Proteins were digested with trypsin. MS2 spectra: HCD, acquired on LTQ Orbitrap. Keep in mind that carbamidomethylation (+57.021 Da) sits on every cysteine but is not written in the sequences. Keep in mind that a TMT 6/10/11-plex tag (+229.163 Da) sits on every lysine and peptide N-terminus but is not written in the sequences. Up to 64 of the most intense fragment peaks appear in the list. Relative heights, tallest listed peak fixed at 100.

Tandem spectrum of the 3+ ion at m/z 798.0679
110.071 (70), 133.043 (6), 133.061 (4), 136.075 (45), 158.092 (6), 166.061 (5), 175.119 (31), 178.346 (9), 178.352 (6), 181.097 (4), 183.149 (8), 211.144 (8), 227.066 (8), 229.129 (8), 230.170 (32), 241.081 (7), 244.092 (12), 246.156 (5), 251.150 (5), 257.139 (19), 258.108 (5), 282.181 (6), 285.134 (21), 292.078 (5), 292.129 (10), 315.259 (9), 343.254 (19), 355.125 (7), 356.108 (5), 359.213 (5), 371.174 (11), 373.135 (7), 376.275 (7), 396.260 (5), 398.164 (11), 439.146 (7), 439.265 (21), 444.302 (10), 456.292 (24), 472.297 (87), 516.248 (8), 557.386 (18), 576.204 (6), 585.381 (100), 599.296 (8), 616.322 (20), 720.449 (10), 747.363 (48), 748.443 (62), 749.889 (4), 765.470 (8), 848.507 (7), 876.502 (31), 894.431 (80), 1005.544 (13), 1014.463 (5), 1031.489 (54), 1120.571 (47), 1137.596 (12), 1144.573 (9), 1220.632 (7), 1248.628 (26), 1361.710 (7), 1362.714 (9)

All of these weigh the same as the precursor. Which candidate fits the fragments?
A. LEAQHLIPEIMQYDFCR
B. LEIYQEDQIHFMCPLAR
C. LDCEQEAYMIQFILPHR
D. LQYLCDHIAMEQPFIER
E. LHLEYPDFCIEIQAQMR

B (LEIYQEDQIHFMCPLAR). Counting the matched b and y ions gives 3 for A, 19 for B, 3 for C, 2 for D and 2 for E.

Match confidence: 99%
Fragment ions:
m/z 110.071: immonium H
m/z 133.043: immonium C(cam)
m/z 136.075: immonium Y
m/z 158.092: y1-NH3
m/z 175.119: y1
m/z 183.149: internal PL-CO
m/z 211.144: internal PL
m/z 229.129: y2-NH3
m/z 230.170: tag ion
m/z 244.092: internal DQ
m/z 246.156: y2
m/z 251.150: internal IH
m/z 257.139: internal HF-CO
m/z 258.108: internal QE
m/z 282.181: internal PLA
m/z 285.134: internal HF
m/z 292.078: internal MC
m/z 292.129: internal YQ
m/z 315.259: a1
m/z 343.254: b1
m/z 355.125: internal QED-H2O
m/z 371.174: internal CPL
m/z 373.135: internal QED
m/z 439.146: internal FMC
m/z 439.265: y4-NH3
m/z 444.302: a2
m/z 456.292: y4
m/z 472.297: b2
m/z 516.248: y8^2
m/z 557.386: a3
m/z 576.204: internal HFMC
m/z 585.381: b3
m/z 599.296: y5-NH3
m/z 616.322: y5
m/z 720.449: a4
m/z 747.363: y6
m/z 748.443: b4
m/z 749.889: b10^2
m/z 848.507: a5
m/z 876.502: b5
m/z 894.431: y7
m/z 1005.544: b6
m/z 1014.463: y8-NH3
m/z 1031.489: y8
m/z 1120.571: b7
m/z 1144.573: y9
m/z 1220.632: a8
m/z 1248.628: b8
m/z 1361.710: b9
m/z 1362.714: b9 13C